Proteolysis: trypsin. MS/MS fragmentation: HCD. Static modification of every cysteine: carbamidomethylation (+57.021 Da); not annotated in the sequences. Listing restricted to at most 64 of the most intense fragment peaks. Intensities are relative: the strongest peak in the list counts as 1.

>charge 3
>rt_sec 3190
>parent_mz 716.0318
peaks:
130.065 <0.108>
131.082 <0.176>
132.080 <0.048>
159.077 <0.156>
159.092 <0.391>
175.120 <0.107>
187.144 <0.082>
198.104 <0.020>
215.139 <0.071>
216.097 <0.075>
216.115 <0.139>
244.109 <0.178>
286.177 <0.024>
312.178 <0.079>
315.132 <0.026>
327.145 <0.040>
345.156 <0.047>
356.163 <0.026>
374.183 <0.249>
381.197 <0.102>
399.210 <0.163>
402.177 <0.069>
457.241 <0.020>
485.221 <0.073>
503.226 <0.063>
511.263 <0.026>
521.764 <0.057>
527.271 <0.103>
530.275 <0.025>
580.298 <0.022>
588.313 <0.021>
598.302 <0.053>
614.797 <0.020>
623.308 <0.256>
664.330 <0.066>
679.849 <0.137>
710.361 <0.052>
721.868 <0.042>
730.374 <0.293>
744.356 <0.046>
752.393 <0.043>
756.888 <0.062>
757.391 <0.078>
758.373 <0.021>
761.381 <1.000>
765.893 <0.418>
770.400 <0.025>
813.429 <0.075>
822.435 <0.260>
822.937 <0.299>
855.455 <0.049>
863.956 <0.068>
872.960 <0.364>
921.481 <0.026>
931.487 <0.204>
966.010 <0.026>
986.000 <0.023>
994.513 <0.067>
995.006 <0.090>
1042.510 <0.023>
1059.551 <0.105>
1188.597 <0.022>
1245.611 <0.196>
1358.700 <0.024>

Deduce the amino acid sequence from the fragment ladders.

Neutral mass 2145.074 Da (precursor m/z 716.0318, 3+).

Series: y; read from: C-terminus; start: water plus a proton (19.018):
y1 175.120: +156.102 = R
y2 312.178: +137.058 = H
y3 399.210: +87.032 = S
y4 527.271: +128.061 = Q
y5 664.330: +137.059 = H
y6 761.381: +97.051 = P
y8 931.487: +170.106 = tentatively A + V, or G + L/I, order unknown
y9 1059.551: +128.064 = Q
y10 1188.597: +129.046 = E
y11 1245.611: +57.014 = G
y12 1358.700: +113.089 = L/I
Difference between MH+ and the last y ion: 787.38 = a gap, not read here

b series, N-terminal end first, starting from the mass of a proton (1.007):
b2 159.077: +158.070 = tentatively A + S, or G + T, order unknown
b3 216.097: +57.020 = G
b4 402.177: +186.080 = W
b5 503.226: +101.049 = T

b 503.226 plus y 1358.700 differs from the neutral mass plus two protons by 285.16 = tentatively E + R, or V + W, order unknown

So far the sequence reads {158.070}GWT{285.16}LGEQ{170.106}PHQSHR, with masses in place of the unread parts. L = Leu or Ile.

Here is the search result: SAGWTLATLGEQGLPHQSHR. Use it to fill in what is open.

158.070: SA, 158.069 by calculation
285.16: LAT, 285.169 by calculation
170.106: GL, 170.106 by calculation
Whole peptide: calculated 2145.072 Da, measured 2145.074.

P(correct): 99%
Assignments: a2+ = 131.082; b2+ = 159.077; imm W = 159.092; y1+ = 175.120; internal TL-CO = 187.144; internal TL = 215.139; b3+ = 216.097; internal GW-CO = 216.115; internal GW = 244.109; internal TLA = 286.177; y2+ = 312.178; internal GEQ = 315.132; internal GWT-H2O = 327.145; internal GWT = 345.156; a4+ = 374.183; y6++ = 381.197; y3+ = 399.210; b4+ = 402.177; y8-H2O++ = 457.241; b5-H2O+ = 485.221; b5+ = 503.226; y9-NH3++ = 521.764; y4+ = 527.271; y9++ = 530.275; b6-H2O+ = 598.302; y11-NH3++ = 614.797; y11++ = 623.308; y5+ = 664.330; y12++ = 679.849; precursor-NH3+++ = 710.361; y13-NH3++ = 721.868; y13++ = 730.374; y6-NH3+ = 744.356; y14-H2O++ = 756.888; y14-NH3++ = 757.391; y6+ = 761.381; y14++ = 765.893; y15-H2O++ = 813.429; y15++ = 822.435; y15++ isotope = 822.937; y16-H2O++ = 863.956; y16++ = 872.960; y8+ = 931.487; y17++ = 966.010; y18-NH3++ = 986.000; y18++ = 994.513; y18++ isotope = 995.006; y9-NH3+ = 1042.510; y9+ = 1059.551; y10+ = 1188.597; y11+ = 1245.611; y12+ = 1358.700